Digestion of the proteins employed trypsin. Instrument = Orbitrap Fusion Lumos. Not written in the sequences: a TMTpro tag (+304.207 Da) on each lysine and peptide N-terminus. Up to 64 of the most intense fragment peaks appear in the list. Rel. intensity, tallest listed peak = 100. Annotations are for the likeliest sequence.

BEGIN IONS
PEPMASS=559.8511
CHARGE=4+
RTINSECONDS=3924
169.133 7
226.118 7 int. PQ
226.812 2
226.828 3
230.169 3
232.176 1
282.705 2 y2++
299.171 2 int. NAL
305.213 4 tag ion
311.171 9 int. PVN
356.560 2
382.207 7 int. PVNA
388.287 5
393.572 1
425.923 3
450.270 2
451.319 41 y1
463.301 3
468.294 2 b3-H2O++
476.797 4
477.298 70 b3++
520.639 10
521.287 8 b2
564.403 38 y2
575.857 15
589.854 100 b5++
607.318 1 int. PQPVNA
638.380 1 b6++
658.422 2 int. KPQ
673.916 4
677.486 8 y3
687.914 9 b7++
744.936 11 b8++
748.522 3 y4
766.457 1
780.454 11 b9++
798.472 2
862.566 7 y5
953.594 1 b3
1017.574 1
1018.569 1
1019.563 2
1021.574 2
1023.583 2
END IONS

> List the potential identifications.
  TDKPQPVNALLK, 99%